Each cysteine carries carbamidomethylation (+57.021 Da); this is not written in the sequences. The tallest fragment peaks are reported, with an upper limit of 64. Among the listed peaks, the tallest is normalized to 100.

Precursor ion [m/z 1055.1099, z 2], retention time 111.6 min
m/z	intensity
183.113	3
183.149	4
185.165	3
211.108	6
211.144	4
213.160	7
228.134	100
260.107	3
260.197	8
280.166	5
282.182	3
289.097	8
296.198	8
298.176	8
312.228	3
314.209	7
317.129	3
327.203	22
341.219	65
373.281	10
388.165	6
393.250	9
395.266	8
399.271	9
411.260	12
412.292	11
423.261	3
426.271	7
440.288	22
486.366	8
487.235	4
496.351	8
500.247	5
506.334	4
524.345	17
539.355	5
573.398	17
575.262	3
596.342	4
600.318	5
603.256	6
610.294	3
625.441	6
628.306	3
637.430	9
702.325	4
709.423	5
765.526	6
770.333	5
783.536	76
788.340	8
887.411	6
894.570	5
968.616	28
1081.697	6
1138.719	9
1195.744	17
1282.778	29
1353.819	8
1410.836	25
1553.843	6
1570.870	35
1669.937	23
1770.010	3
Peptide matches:
#1 LNIVVCGASGGIGQPLSLLLK [very strong]
Chemical formula: C94H165N25O27S
Theoretical neutral mass: 2108.2027 Da
Error: +1.2 ppm
Share of listed intensity explained: 86%
Bonds covered: 16 of 20
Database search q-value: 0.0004
Termini: one end was not made by the enzyme
Fragment annotation:
260.197: y2
373.281: y3
486.366: y4
573.398: y5
783.536: y7
968.616: y9
1081.697: y10
1138.719: y11
1195.744: y12
1282.778: y13
1353.819: y14
1410.836: y15
1570.870: y16
1669.937: y17
228.134: b2
341.219: b3
440.288: b4
539.355: b5
765.526: y7-18
894.570: y8-17
1553.843: y16-17
211.108: b2-17
423.261: b4-17
412.292: a4
183.149: int. PL-28
185.165: int. IV-28
211.144: int. PL
213.160: int. IV
260.107: int. VC
280.166: int. PLS-18
289.097: int. CGA
296.198: int. LSL-18
298.176: int. PLS
312.228: int. IVV
314.209: int. LSL
317.129: int. VCG
327.203: int. NIV
388.165: int. VCGA
411.260: int. PLSL
426.271: int. NIVV
524.345: int. PLSLL
637.430: int. PLSLLL

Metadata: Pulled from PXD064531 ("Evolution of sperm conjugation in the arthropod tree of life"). Conditions of this sample: organism: Cuerna striata; material: spermatostyles (pooled from several males); extract: SDS-PAGE gel slice, in-gel tryptic digest; fraction: gel slice 3. Digestion was done with trypsin. The instrument used was Orbitrap Fusion Lumos.